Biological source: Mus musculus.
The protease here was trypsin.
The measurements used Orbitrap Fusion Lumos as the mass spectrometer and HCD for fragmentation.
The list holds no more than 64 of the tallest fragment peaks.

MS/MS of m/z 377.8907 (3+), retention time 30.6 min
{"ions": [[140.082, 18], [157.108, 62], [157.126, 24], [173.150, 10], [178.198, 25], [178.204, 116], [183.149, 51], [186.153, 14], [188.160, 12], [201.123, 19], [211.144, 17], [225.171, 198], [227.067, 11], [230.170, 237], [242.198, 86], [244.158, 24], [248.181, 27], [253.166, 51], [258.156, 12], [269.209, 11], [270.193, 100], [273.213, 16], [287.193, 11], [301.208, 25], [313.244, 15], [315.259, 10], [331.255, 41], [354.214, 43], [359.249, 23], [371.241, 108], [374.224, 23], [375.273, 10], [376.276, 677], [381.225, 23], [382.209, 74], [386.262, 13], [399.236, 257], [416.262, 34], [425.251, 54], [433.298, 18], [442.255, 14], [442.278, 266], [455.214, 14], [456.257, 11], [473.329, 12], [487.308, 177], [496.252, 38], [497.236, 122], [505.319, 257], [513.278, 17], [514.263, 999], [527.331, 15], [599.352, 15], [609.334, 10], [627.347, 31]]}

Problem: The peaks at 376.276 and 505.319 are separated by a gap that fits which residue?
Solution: They sit 129.043 apart, and that matches glutamate (E) (residue mass 129.043).

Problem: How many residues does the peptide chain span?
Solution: Its length is 7 residues.

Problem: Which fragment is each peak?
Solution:
ion	m/z
y_1+ +K(tmt)	376.276
y_2+ +E	505.319
y_2++	253.166
b_2+ +RI	270.193
b_3+ +E	399.236
b_4+ +D	514.263
b_5+ +L	627.347
y_1-NH3+	359.249
y_2-H2O+	487.308
y_2-H2O++	244.158
b_3-H2O+	381.225
b_3-NH3+	382.209
b_4-H2O+	496.252
b_4-NH3+	497.236
b_5-H2O+	609.334
a_2+	242.198
a_3+	371.241
a_5+	599.352
intact tag	230.170

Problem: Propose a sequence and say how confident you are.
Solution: RIEDLEK(tmt)
Confidence: 0.98

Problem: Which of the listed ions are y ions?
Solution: y1 and y2.

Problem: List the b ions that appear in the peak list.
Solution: b2, b3, b4 and b5.

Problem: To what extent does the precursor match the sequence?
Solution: The theoretical value, m/z 377.8906, yields a relative error of +0.4 ppm.

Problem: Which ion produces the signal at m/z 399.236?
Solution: m/z 399.236 is assigned as b_3+, that is, the first 3 residues (RIE), charge 1+.